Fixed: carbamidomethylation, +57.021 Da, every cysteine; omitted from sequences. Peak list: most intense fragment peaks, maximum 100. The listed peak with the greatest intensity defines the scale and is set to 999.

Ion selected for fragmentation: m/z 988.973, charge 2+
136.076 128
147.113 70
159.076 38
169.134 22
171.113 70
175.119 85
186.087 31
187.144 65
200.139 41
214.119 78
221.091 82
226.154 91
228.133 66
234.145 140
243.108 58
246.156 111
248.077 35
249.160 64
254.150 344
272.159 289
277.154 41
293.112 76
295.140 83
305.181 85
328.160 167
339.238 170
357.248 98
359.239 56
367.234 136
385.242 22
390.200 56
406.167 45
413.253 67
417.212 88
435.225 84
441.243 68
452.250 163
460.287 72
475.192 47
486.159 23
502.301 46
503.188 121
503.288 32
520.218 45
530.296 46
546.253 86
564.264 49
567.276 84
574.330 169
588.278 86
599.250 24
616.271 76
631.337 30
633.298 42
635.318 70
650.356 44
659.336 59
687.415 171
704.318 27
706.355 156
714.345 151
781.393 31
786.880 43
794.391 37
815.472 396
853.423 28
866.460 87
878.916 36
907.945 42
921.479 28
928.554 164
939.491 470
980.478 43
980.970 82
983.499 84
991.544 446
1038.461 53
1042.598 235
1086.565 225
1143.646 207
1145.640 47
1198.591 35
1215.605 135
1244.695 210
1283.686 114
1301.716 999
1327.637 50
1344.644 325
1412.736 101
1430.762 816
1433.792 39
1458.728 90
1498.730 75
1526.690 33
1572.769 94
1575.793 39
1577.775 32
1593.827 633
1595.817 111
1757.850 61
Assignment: YGGQNLEEFPKFDFASK
How sure: confident, 99%
PTMs: none
Calculated monoisotopic mass: 1975.9316 Da
Intensity explained: 24%
Bonds covered: 13 of 16
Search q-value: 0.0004
Neutral mass: 1975.931 Da
Stretches of unproven order: Y1-G2, G3-Q4, P10-K11
Annotated peaks: 147.113 is y1 | 234.145 is y2 | 305.181 is y3 | 452.250 is y4 | 567.276 is y5 | 714.345 is y6 | 939.491 is y8 | 1086.565 is y9 | 1215.605 is y10 | 1344.644 is y11 | 221.091 is b2 | 406.167 is b4 | 520.218 is b5 | 633.298 is b6 | 1038.461 is b9 | 435.225 is y4-NH3 | 921.479 is y8-H2O | 503.188 is b5-NH3 | 616.271 is b6-NH3 | 243.108 is int. GGQ | 635.318 is int. PKFDF | 706.355 is int. PKFDFA | 136.076 is Y immonium

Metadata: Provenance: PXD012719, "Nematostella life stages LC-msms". Source organism: Nematostella vectensis. The proteins had been digested by trypsin. Which instrument? Q Exactive. Processing: isotope clusters collapsed and converted to charge 1; other peaks left as measured.